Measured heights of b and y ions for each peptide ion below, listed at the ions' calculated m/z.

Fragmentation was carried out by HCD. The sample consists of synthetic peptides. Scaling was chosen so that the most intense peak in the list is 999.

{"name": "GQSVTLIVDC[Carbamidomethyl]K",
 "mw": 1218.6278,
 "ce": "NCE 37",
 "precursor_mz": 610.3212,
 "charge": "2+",
 "ions": [[307.143,999,"y_2"],[186.087,539,"b_2"],[422.170,529,"y_3"],[521.239,480,"y_4"],[634.323,300,"y_5"],[848.455,290,"y_7"],[273.119,210,"b_3"],[747.407,160,"y_6"],[1034.555,120,"y_9"],[147.113,110,"y_1"],[947.523,60,"y_8"]]}

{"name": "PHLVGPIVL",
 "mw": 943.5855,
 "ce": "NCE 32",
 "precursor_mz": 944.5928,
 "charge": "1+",
 "ions": [[235.119,999,"b_2"],[348.203,999,"b_3"],[597.397,679,"y_6"],[498.329,519,"y_5"],[447.271,330,"b_4"],[847.540,320,"y_8"],[504.293,220,"b_5"],[714.430,200,"b_7"],[813.498,200,"b_8"],[710.481,180,"y_7"],[601.346,150,"b_6"],[344.254,110,"y_3"],[441.307,50,"y_4"],[231.170,20,"y_2"]]}

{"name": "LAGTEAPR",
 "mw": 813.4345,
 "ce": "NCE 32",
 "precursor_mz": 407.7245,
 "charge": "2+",
 "ions": [[630.321,999,"y_6"],[701.358,649,"y_7"],[175.119,330,"y_1"],[185.128,250,"b_2"],[343.209,240,"y_3"],[272.172,140,"y_2"],[472.251,110,"y_4"],[573.299,90,"y_5"]]}

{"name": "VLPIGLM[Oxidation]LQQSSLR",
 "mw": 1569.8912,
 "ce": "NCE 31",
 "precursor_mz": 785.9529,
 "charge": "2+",
 "ions": [[679.877,999,"y_12^2"],[1148.609,200,"y_10"],[831.468,90,"y_7"],[718.384,80,"y_6"],[978.504,80,"y_8"],[213.160,70,"b_2"],[1358.746,70,"y_12"],[590.326,60,"y_5"],[310.213,50,"b_3"],[736.419,50,"y_13^2"],[462.267,40,"y_4"],[631.350,40,"y_11^2"],[175.119,30,"y_1"],[1091.588,30,"y_9"],[1261.693,30,"y_11"],[375.235,20,"y_3"],[480.318,20,"b_5"],[489.755,10,"y_8^2"],[574.808,10,"y_10^2"]]}

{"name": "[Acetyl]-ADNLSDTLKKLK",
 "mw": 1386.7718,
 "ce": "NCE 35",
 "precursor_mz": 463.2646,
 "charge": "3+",
 "ions": [[466.792,999,"y_8^2"],[147.113,859,"y_1"],[260.197,629,"y_2"],[388.292,579,"y_3"],[932.578,569,"y_8"],[523.334,450,"y_9^2"],[229.082,420,"b_2"],[516.387,350,"y_4"],[365.763,340,"y_6^2"],[845.545,320,"y_7"],[423.276,310,"y_7^2"],[637.869,270,"y_11^2"],[730.519,250,"y_6"],[343.125,190,"b_3"],[629.471,180,"y_5"],[580.356,170,"y_10^2"],[1045.662,80,"y_9"],[621.340,50,"b_11^2"],[315.239,30,"y_5^2"],[456.209,30,"b_4"],[258.697,20,"y_4^2"]]}